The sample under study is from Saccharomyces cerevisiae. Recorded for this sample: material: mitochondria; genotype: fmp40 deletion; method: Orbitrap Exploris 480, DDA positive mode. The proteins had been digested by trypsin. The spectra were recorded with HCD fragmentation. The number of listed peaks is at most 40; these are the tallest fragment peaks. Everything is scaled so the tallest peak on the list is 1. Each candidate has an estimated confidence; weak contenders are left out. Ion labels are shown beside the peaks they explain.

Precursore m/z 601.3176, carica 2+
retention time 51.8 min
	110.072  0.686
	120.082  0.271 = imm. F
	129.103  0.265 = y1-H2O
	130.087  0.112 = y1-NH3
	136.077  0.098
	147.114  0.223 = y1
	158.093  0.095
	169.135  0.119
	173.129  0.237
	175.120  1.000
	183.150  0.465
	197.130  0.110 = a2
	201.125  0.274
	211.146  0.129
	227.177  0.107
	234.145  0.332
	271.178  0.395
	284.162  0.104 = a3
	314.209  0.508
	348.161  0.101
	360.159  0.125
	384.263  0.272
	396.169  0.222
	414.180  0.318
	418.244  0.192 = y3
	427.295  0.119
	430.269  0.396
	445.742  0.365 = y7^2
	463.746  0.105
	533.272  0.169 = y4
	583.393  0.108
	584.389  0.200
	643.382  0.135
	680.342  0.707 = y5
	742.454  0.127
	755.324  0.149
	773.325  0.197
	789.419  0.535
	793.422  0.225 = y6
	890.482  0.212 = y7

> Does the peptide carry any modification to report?
Yes. On the peptide: cyclisation to pyroglutamate on the N-terminus.

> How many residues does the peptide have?
10 residues.

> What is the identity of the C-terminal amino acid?
Residue: lysine (K).

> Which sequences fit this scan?
1. [Gln->pyro-Glu]-QLSPIFDDRK (99%)

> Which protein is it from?
DNA-directed RNA polymerase, mitochondrial (RPO41, P13433), residues 1036 to 1045.

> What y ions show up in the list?
y1, y3, y4, y5, y6 and y7.

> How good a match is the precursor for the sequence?
Theoretical m/z 601.3142; mass error +5.6 ppm.

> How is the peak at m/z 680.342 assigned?
The annotation at m/z 680.342 is y5, which stands for the last 5 residues (FDDRK), charge 1+.